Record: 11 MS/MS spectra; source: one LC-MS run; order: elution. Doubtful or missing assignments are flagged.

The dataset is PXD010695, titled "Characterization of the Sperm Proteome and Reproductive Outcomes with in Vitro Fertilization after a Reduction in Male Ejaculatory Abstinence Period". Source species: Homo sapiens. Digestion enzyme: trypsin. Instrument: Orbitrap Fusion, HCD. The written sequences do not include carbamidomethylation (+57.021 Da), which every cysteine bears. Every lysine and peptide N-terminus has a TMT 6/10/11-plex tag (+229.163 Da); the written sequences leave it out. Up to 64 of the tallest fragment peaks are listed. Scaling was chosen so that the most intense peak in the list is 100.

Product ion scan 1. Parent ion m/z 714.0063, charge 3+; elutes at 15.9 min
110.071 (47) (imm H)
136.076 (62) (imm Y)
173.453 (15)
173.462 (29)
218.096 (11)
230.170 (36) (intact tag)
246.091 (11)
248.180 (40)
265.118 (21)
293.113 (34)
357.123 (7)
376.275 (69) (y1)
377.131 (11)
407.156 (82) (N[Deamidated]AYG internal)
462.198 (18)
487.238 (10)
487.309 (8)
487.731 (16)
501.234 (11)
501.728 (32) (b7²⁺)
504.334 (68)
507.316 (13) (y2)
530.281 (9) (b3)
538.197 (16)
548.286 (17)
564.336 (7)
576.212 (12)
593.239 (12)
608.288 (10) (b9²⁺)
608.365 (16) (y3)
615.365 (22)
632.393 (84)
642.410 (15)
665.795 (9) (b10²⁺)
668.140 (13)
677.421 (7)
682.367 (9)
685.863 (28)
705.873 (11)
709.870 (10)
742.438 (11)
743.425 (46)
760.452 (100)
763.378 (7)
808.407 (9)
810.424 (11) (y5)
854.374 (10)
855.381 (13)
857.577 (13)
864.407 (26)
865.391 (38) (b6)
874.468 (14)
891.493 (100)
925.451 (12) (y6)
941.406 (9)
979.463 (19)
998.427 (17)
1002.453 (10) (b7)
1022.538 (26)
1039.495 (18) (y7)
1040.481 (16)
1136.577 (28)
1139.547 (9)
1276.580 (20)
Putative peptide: NN[Deamidated]AYGDHVNDSDTMK
Match confidence: 50%
Lower-ranked matches: N[Deamidated]NAYGDHVNDSDTMK, 45%

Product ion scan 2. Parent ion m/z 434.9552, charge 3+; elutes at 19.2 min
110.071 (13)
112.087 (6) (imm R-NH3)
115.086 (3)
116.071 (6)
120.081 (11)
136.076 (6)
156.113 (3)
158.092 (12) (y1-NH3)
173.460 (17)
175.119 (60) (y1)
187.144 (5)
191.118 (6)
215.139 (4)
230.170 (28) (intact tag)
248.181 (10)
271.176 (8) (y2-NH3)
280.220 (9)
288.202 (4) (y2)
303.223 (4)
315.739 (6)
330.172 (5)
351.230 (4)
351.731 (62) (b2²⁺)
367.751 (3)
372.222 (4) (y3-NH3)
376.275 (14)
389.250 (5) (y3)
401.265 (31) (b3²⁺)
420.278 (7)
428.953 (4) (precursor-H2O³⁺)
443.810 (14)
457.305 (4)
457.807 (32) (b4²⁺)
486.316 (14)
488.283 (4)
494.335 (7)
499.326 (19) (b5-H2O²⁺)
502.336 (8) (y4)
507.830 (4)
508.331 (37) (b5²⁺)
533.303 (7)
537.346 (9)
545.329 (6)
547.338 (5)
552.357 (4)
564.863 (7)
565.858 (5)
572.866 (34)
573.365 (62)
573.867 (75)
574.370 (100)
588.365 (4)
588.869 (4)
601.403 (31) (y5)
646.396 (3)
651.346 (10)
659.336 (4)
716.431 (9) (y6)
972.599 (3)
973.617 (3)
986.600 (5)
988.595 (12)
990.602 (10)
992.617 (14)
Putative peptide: KDVITLR
Match confidence: 99%
Lower-ranked matches: none close
Monoisotopic mass: 1301.8437 Da | Intensity explained: 39% | Cleavages seen: 6 of 6

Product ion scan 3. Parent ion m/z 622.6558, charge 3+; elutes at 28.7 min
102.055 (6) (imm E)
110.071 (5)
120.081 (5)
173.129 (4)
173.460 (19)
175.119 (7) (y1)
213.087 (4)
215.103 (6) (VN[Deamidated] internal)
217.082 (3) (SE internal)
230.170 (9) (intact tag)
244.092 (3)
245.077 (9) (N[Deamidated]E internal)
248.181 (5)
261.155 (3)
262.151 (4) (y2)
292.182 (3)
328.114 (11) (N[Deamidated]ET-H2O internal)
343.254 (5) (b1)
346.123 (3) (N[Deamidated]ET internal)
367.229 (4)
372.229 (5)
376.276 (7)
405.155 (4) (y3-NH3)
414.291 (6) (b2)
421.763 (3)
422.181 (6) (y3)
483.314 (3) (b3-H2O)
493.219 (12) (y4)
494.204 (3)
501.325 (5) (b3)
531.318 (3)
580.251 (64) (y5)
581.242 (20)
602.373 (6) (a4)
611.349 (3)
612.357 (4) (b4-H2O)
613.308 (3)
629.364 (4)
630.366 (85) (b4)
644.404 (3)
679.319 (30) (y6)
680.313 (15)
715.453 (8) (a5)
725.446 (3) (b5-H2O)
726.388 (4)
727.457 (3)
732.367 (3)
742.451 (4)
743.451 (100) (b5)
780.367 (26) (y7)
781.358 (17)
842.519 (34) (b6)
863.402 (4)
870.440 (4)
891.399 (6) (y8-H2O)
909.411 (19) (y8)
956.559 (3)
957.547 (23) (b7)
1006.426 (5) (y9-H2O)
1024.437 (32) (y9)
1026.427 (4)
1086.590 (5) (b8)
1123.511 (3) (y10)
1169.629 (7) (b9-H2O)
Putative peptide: IASELVN[Deamidated]ETVSACSR
Match confidence: 99%
Lower-ranked matches: none close
Monoisotopic mass: 1864.9403 Da | Intensity explained: 77% | Cleavages seen: 14 of 14

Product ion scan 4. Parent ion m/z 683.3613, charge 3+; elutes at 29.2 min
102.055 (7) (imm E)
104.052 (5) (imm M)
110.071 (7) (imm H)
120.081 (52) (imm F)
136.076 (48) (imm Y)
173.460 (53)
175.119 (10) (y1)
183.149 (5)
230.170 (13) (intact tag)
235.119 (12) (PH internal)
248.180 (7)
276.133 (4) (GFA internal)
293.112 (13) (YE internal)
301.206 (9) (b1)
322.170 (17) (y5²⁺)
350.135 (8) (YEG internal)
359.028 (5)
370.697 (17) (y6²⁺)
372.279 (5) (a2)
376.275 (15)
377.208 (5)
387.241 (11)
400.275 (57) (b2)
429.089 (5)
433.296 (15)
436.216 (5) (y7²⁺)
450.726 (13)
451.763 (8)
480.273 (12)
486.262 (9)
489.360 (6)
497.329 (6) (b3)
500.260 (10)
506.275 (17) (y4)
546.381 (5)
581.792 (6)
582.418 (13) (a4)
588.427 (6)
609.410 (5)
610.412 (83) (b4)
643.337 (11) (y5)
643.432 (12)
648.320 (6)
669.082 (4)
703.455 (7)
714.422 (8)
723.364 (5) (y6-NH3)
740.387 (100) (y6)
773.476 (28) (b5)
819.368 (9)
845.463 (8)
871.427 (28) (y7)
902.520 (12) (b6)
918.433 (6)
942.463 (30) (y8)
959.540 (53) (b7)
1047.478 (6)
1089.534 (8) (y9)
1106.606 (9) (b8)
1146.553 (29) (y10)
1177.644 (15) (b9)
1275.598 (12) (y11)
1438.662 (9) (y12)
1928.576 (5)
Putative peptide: AVPIYEGFAMPHSIMR
Match confidence: 99%
Lower-ranked matches: none close
Monoisotopic mass: 2047.0586 Da | Intensity explained: 74% | Cleavages seen: 13 of 15

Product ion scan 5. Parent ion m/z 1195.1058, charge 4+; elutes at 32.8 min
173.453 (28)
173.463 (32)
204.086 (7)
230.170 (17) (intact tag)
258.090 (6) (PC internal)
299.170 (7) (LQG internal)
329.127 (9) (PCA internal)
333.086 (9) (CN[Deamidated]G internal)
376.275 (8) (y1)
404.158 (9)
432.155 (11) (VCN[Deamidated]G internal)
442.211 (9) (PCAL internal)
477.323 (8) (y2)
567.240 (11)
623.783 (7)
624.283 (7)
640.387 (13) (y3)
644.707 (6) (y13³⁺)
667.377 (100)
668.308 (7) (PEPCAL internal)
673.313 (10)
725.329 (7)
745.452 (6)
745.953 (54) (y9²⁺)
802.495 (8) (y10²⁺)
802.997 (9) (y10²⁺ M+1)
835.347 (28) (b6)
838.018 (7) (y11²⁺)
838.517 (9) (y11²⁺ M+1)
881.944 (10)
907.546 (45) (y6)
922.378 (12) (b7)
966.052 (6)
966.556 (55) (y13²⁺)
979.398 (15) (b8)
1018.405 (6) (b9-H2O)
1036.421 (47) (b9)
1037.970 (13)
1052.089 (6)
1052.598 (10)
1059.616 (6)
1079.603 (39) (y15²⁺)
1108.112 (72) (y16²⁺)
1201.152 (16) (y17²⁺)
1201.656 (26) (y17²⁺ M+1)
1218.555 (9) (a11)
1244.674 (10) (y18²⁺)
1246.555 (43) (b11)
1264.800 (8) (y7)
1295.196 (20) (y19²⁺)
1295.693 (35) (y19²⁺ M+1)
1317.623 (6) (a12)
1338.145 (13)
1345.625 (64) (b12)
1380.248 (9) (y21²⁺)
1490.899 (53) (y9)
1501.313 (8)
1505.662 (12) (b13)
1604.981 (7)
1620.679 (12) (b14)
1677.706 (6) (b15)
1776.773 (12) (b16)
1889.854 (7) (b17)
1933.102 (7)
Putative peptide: DTCGGDSGGPLVCN[Deamidated]GVLQGITSWGPEPCALPEKPAVYTK with an M+1 precursor
Match confidence: 90%
Lower-ranked matches: none close
Monoisotopic mass: 4775.3854 Da | Intensity explained: 73% | Cleavages seen: 26 of 38

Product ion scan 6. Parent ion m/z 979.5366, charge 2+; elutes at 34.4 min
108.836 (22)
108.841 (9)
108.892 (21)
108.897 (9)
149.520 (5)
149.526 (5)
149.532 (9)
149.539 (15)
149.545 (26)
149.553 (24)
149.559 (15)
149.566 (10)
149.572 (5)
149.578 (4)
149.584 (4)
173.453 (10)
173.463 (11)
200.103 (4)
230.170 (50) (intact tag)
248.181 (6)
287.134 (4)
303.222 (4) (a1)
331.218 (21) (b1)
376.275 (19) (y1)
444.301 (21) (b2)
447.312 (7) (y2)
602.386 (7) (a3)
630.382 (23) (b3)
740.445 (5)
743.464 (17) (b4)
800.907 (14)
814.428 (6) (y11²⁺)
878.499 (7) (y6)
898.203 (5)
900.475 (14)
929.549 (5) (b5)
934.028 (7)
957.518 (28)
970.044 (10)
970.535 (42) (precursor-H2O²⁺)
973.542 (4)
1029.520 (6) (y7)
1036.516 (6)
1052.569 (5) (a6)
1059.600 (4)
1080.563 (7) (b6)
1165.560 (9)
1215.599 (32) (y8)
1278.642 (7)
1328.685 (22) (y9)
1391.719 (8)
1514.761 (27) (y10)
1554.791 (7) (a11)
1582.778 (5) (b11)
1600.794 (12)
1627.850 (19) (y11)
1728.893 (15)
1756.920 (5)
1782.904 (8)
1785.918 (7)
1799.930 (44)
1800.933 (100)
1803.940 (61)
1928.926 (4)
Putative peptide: TLWIWECGITAK and a sodium ion in place of a proton (+21.982 Da), position not fixed by the fragments
Match confidence: 90%
Lower-ranked matches: none close

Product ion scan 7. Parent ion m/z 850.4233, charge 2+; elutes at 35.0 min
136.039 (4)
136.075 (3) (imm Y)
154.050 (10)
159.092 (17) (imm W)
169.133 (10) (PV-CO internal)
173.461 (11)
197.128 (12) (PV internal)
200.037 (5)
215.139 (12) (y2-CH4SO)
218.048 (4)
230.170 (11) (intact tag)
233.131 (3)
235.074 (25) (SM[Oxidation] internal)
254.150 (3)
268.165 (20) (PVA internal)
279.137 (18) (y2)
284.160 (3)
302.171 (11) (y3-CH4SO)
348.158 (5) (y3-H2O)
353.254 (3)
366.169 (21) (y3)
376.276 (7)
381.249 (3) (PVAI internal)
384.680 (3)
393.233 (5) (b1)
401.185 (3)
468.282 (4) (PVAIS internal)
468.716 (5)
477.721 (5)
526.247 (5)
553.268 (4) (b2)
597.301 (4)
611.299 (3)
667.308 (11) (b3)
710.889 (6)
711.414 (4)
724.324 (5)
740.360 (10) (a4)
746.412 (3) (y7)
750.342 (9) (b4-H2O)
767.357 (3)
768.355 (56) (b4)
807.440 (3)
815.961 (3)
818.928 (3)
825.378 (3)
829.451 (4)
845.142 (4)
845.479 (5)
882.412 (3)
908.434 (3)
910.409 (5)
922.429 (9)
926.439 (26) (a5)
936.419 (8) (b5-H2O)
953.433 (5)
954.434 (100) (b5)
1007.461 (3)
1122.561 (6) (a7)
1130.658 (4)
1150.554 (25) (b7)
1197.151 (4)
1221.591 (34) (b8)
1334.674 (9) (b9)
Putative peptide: YCNTWPVAISM[Oxidation]L
Match confidence: 99%
Lower-ranked matches: none close
Monoisotopic mass: 1698.8312 Da | Intensity explained: 75% | Cleavages seen: 9 of 11

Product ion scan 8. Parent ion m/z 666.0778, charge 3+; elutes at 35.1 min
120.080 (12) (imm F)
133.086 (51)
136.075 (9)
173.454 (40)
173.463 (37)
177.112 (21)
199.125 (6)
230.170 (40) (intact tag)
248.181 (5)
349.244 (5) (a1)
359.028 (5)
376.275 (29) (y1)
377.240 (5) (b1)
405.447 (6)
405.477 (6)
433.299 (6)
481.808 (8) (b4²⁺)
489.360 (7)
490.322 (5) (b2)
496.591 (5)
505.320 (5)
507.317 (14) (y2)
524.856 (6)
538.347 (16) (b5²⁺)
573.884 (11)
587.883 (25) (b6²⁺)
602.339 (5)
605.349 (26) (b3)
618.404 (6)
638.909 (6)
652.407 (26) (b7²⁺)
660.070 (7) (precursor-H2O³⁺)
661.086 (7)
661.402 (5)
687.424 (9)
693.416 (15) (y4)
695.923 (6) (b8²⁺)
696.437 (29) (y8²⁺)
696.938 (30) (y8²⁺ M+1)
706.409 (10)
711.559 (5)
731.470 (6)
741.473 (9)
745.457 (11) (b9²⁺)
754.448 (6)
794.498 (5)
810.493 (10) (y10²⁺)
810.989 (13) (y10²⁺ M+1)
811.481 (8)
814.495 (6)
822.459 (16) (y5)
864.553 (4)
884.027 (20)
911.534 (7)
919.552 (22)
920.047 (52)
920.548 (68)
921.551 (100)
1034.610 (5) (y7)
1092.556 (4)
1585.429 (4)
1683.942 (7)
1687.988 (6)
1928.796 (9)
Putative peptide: FIDKLVESVMK
Match confidence: 99%
Lower-ranked matches: none close
Monoisotopic mass: 1995.2047 Da | Intensity explained: 36% | Cleavages seen: 10 of 10

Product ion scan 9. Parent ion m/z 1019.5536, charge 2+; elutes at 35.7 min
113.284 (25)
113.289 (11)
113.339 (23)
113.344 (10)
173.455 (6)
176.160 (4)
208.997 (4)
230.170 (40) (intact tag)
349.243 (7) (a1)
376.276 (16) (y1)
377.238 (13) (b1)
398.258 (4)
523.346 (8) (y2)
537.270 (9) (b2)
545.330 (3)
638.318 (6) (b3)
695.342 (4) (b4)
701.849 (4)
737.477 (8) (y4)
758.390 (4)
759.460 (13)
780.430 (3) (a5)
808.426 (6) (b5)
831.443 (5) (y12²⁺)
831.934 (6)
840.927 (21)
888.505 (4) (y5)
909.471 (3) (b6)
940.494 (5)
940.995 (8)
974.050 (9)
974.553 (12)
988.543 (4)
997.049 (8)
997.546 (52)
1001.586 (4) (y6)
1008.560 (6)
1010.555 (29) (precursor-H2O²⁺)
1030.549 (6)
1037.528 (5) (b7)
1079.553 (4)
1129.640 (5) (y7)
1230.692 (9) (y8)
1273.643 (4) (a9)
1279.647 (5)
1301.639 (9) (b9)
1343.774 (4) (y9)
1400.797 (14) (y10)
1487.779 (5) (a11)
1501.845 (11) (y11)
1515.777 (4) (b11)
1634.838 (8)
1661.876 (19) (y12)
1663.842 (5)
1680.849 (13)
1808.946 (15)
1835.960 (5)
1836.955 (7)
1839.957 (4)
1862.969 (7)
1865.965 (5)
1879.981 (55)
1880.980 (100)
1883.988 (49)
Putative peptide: FCTGLTQIETLFK, carrying a sodium ion in place of a proton (+21.982 Da) at an undetermined site
Match confidence: 90%
Lower-ranked matches: none close

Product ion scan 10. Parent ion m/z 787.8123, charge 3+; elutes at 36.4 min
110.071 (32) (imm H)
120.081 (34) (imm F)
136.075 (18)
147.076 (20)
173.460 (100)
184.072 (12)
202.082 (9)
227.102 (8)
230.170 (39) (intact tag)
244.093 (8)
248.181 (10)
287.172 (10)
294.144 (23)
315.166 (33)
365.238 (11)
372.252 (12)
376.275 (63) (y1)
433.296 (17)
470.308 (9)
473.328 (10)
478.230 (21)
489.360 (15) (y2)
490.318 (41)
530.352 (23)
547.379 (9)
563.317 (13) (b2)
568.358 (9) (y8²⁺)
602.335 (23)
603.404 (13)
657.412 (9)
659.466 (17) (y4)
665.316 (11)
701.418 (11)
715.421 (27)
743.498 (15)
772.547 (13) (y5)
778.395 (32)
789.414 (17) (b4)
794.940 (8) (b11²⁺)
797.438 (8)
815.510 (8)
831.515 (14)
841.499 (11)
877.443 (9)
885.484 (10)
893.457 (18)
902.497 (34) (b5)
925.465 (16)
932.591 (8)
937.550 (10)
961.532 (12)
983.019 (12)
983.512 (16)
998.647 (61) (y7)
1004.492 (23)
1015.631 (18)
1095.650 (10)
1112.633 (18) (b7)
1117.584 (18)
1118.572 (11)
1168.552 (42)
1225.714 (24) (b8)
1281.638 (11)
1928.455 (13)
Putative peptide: WFPELPLLHPEIGLLK with an M+1 precursor
Match confidence: 99%
Lower-ranked matches: none close
Monoisotopic mass: 2359.4074 Da | Intensity explained: 32% | Cleavages seen: 10 of 15

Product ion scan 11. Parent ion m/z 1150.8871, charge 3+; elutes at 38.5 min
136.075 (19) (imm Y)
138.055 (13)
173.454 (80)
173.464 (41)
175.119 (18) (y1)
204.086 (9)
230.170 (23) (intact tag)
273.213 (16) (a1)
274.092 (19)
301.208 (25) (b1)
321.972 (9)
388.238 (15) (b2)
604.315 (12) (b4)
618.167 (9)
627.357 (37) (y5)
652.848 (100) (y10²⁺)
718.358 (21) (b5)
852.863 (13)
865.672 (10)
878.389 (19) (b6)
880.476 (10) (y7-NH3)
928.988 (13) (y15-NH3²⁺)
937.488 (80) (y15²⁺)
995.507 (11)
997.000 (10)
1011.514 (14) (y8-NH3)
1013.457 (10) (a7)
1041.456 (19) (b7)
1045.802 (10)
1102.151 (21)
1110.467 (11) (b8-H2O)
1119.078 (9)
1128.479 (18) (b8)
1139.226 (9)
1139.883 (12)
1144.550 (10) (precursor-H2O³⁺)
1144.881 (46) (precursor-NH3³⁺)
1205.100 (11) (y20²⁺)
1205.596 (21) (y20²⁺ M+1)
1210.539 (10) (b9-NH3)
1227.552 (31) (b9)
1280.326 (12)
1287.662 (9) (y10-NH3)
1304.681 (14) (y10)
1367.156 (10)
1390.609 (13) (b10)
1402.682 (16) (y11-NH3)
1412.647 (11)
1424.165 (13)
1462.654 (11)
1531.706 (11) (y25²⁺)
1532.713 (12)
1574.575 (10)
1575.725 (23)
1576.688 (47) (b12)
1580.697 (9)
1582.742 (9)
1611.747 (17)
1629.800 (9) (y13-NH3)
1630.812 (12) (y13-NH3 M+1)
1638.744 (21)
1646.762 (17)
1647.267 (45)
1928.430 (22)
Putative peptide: ASSENCYSVYADQVNIDYLMNRPQNLR with an M+1 precursor
Match confidence: 60%
Lower-ranked matches: ASSENCYSVYADQVN[Deamidated]IDYLMNRPQNLR, 25%